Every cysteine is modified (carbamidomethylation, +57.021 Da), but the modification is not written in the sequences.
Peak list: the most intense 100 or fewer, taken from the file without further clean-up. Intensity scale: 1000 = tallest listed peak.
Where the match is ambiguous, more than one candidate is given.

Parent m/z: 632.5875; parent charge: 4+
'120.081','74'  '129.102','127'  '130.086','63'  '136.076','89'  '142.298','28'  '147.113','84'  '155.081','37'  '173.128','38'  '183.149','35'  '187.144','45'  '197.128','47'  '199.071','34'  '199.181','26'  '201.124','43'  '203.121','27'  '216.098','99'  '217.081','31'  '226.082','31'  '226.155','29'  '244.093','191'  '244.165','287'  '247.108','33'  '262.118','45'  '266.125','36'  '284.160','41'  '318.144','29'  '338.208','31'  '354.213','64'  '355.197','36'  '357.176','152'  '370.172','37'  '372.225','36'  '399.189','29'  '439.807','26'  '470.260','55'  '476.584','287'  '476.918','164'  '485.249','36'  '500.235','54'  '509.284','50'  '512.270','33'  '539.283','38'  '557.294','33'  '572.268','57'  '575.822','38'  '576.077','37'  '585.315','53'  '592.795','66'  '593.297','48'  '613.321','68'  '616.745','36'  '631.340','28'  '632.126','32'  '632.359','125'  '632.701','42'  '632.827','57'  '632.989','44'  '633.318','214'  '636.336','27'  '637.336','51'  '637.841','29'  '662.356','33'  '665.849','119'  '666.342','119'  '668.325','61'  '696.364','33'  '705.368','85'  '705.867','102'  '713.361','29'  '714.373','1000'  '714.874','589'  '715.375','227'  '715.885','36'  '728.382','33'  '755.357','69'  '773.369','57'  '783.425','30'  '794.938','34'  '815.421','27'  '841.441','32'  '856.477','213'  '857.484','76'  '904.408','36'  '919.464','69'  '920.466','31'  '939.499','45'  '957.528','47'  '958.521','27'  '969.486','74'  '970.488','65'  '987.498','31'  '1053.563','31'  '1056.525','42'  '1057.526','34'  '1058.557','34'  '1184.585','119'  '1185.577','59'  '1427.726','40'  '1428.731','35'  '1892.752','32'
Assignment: NEILSESITIPGSQTTPHLHQPK (prob. 90%)
Modified residues: none; Precursor mass error: +5.2 ppm; Bond coverage: 15 of 22; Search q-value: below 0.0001; From protein: Uncharacterized protein LOC113502899 isoform X1 (LOC113502899, A0A7E5WI57); Location: 623-645; Taxon: Trichoplusia ni; Observed mass: 2526.321 Da; Order taken from the database: N1-E2, E6-S7, I8-T9, S13-T15, P17-L19
Fragment annotation: 147.113 (y1 +K), 244.165 (y2 +P), 372.225 (y3 +Q), 509.284 (y4 +H), 856.477 (y7 +PHL), 957.528 (y8 +T), 637.336 (y11++ +SQT), 665.849 (y12++ +G), 1427.726 (y13 +P), 714.373 (y13++), 476.584 (y13+++), 244.093 (b2 +NE), 357.176 (b3 +I), 470.260 (b4 +L), 557.294 (b5 +S), 773.369 (b7 +ES), 987.498 (b9 +IT), 129.102 (y1-H2O), 130.086 (y1-NH3), 226.155 (y2-H2O), 354.213 (y3-H2O), 355.197 (y3-NH3), 705.368 (y13-H2O++), 705.867 (y13-NH3++), 226.082 (b2-H2O), 539.283 (b5-H2O), 668.325 (b6-H2O), 755.357 (b7-H2O), 969.486 (b9-H2O), 216.098 (a2), 155.081 (int PG), 173.128 (int LS-CO), 199.071 (int SE-H2O), 201.124 (int LS), 217.081 (int SE), 266.125 (int HQ), 370.172 (int PGSQ), 572.268 (int PGSQTT), 613.321 (int PHLHQ), 476.918 (y13+++ 13C), 637.841 (y11++ 13C), 714.874 (y13++ 13C), 715.375 (y13++ 13C2), 857.484 (y7 13C), 970.488 (b9-H2O 13C), 1428.731 (y13 13C)

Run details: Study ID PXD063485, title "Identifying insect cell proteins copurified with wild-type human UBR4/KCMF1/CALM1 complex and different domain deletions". The specimen is from Trichoplusia ni. Conditions of this sample: strain: High Five cells; material: purified recombinant human UBR4/KCMF1/CALM1 complex with copurified insect proteins; extract: HisTrap affinity and size-exclusion purification. Proteolysis was carried out with trypsin. The measurements used Orbitrap Exploris 480 as the mass spectrometer and HCD for fragmentation.